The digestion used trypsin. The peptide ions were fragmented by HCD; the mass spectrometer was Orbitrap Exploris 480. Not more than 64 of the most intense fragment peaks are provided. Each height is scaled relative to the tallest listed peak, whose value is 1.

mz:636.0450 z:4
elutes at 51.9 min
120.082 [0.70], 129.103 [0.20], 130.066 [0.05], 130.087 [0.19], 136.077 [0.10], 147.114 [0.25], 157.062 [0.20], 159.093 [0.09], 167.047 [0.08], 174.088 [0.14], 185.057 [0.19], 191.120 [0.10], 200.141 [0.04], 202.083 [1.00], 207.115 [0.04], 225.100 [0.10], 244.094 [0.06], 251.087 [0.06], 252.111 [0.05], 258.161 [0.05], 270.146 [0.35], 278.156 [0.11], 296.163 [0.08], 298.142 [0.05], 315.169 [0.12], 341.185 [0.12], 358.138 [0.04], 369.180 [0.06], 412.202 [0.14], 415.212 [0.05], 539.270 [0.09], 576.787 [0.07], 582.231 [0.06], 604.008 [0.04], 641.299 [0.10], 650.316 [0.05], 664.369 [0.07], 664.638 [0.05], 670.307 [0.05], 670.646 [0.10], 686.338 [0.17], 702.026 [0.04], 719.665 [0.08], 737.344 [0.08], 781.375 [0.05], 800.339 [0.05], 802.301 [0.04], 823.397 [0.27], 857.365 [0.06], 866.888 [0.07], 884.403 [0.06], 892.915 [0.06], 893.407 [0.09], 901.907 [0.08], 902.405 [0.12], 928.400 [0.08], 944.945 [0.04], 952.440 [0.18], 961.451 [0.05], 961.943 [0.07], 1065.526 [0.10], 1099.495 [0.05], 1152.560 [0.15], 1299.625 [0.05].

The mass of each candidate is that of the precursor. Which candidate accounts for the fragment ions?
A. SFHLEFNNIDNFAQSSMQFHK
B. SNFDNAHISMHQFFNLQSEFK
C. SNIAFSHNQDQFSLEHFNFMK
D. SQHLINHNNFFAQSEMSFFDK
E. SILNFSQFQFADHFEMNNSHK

Pick C, SNIAFSHNQDQFSLEHFNFMK.

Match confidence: secure, 99%
Fragment ions:
147.114,y1
278.156,y2
539.270,y4
686.338,y5
823.397,y6
412.202,y6^2
952.440,y7
1065.526,y8
1152.560,y9
576.787,y9^2
1299.625,y10
650.316,y10^2
892.915,y14^2
961.451,y15^2
641.299,y15^3
670.307,y16^3
202.083,b2
315.169,b3
129.103,y1-H2O
130.087,y1-NH3
884.403,y14-NH3^2
185.057,b2-NH3
298.142,b3-NH3
369.180,b4-NH3
174.088,a2
225.100,int SH
244.094,int QD
252.111,int HN
358.138,int NQD
120.082,imm. F
670.646,y16^3 M+1